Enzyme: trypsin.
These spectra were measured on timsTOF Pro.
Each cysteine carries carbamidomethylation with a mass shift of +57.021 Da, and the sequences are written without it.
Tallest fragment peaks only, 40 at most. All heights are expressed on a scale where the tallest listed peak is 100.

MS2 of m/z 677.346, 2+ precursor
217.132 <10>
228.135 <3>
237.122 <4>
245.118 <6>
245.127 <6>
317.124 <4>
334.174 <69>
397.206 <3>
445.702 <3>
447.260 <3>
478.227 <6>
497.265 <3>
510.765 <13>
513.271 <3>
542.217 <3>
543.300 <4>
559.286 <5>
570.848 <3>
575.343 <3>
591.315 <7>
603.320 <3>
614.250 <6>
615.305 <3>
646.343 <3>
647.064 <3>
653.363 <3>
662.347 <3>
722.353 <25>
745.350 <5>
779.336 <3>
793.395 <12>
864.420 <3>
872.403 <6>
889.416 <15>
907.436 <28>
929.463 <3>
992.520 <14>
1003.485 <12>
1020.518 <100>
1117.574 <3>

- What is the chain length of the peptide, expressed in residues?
  12 residues.

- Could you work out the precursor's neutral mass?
  Computed: 1352.677 Da. Method: (m/z − 1.00728) × 2.

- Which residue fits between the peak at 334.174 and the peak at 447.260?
  The peaks are 113.086 apart, matching leucine or isoleucine (L/I) with residue mass 113.084.

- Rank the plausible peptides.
  KFSDLMANLPFA, very high, 99%

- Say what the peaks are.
  237.122 (y2 +FA), 334.174 (y3 +P), 447.260 (y4 +L), 478.227 (b4), 591.315 (b5 +L), 722.353 (b6 +M), 793.395 (b7 +A), 397.206 (b7++), 907.436 (b8 +N), 1020.518 (b9 +L), 510.765 (b9++), 1117.574 (b10 +P), 559.286 (b10++), 615.305 (y6-NH3), 889.416 (b8-H2O), 445.702 (b8-NH3++), 1003.485 (b9-NH3), 992.520 (a9), 217.132 (int(PF-CO)), 228.135 (int(NL)), 245.127 (int(PF))

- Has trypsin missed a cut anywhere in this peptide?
  1 (after K1).